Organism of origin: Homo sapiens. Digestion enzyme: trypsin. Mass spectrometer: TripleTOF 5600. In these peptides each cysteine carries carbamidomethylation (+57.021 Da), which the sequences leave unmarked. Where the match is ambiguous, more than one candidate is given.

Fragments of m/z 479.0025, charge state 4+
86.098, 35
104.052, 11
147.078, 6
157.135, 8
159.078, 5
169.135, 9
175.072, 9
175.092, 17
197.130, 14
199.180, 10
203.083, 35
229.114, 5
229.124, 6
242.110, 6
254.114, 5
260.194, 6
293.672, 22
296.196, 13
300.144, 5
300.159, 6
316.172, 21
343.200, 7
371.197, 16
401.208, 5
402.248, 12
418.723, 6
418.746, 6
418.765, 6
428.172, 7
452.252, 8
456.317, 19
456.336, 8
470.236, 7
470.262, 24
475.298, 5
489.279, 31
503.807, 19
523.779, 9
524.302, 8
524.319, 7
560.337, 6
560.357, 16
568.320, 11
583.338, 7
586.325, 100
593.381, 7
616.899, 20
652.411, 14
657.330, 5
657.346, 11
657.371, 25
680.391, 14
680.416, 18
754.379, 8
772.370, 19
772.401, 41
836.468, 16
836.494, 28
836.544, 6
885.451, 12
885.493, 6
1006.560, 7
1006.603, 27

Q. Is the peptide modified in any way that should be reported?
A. No, none to report.

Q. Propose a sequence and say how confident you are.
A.
#1 SSPVVIDASTAIDAPSNLR	almost certain

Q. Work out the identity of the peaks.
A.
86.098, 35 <L/I immonium>
104.052, 11 <n/a>
147.078, 6 <a2>
157.135, 8 <n/a>
159.078, 5 <AS internal>
169.135, 9 <PV-28 internal>
175.072, 9 <b2>
175.092, 17 <n/a>
197.130, 14 <PV internal>
199.180, 10 <n/a>
203.083, 35 <n/a>
229.114, 5 <n/a>
229.124, 6 <n/a>
242.110, 6 <n/a>
254.114, 5 <b3-18>
260.194, 6 <n/a>
293.672, 22 <y5^2>
296.196, 13 <PVV internal>
300.144, 5 <n/a>
300.159, 6 <IDA internal>
316.172, 21 <n/a>
343.200, 7 <a4>
371.197, 16 <b4>
401.208, 5 <TAID internal>
402.248, 12 <y3>
418.723, 6 <n/a>
418.746, 6 <n/a>
418.765, 6 <n/a>
428.172, 7 <n/a>
452.252, 8 <b5-18>
456.317, 19 <n/a>
456.336, 8 <n/a>
470.236, 7 <n/a>
470.262, 24 <b5>
475.298, 5 <n/a>
489.279, 31 <y4>
503.807, 19 <n/a>
523.779, 9 <n/a>
524.302, 8 <n/a>
524.319, 7 <n/a>
560.337, 6 <n/a>
560.357, 16 <n/a>
568.320, 11 <y5-18>
583.338, 7 <b6>
586.325, 100 <y5>
593.381, 7 <n/a>
616.899, 20 <n/a>
652.411, 14 <n/a>
657.330, 5 <y13-17^2>
657.346, 11 <n/a>
657.371, 25 <y6>
680.391, 14 <n/a>
680.416, 18 <n/a>
754.379, 8 <y7-18>
772.370, 19 <n/a>
772.401, 41 <y7>
836.468, 16 <n/a>
836.494, 28 <n/a>
836.544, 6 <n/a>
885.451, 12 <n/a>
885.493, 6 <y8>
1006.560, 7 <n/a>
1006.603, 27 <n/a>